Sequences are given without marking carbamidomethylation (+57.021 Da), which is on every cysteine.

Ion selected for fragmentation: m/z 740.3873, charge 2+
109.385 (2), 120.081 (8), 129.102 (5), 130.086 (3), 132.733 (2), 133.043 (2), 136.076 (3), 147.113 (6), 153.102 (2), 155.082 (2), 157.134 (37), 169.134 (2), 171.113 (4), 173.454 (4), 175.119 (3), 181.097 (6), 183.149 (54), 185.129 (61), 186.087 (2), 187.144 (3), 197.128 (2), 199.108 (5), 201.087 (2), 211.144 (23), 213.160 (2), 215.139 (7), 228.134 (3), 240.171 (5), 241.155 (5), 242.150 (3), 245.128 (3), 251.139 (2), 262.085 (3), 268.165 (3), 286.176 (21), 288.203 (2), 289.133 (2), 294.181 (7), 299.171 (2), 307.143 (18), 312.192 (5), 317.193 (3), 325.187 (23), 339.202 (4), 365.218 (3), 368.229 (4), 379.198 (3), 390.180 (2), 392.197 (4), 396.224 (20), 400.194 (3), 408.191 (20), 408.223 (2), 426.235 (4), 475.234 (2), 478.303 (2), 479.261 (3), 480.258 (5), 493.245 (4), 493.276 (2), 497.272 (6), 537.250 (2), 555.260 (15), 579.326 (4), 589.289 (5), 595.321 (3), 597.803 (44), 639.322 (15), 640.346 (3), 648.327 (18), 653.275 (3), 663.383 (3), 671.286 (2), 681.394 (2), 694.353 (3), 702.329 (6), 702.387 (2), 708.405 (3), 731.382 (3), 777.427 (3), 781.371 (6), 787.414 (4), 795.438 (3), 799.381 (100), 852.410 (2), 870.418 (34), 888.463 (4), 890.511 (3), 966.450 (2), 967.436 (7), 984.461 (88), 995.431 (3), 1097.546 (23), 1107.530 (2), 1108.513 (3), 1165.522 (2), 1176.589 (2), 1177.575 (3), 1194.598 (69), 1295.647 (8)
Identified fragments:
ion	m/z
imm. F	120.081
y1-H2O	129.102
y1-NH3	130.086
imm. C(cam)	133.043
y1	147.113
a2	157.134
internal TP-CO	171.113
internal TP-H2O	181.097
internal PI-CO	183.149
b2	185.129
internal NA	186.087
internal LT-CO	187.144
internal LT-H2O	197.128
internal TP	199.108
internal PI	211.144
internal LT	215.139
internal IN	228.134
internal PF	245.128
internal TC	262.085
b3-H2O	268.165
b3	286.176
y2-H2O	289.133
internal LTP-H2O	294.181
internal INA	299.171
y2	307.143
internal LTP	312.192
internal PIN	325.187
b4-H2O	365.218
y3-H2O	390.180
internal PFF	392.197
internal PINA	396.224
y6++	400.194
y3	408.191
internal TPIN	426.235
b5-H2O	478.303
internal PFFT	493.245
internal PINAP	493.276
y4-H2O	537.250
y4	555.260
y10-NH3++	589.289
y10++	597.803
y11-H2O++	639.322
internal PINAPF	640.346
y11++	648.327
internal PFFTC	653.275
b7-H2O	663.383
b7	681.394
y5	702.329
precursor-H2O++	731.382
y6-H2O	781.371
y6	799.381
y7-H2O	852.410
y7	870.418
y8-H2O	966.450
y8-NH3	967.436
y8	984.461
y9	1097.546
y10-H2O	1176.589
y10-NH3	1177.575
y10	1194.598
y11	1295.647
Best match: ALTPINAPFFTCK
Conf.: 99%
Chemical formula: C69H106N16O18S
Calculated monoisotopic mass: 1478.7592 Da
Error: +0.6 ppm
Intensity explained: 88%
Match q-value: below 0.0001
Neutral mass: 1478.760 Da

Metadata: The study covers Sulfurospirillum multivorans and Sulfurospirillum cavolei NBRC 109482. Sample details: material: cells; extract: crude extract, short SDS gel cleanup. Proteolytic enzyme: trypsin. Precursors were fragmented using HCD; instrument: Orbitrap Fusion.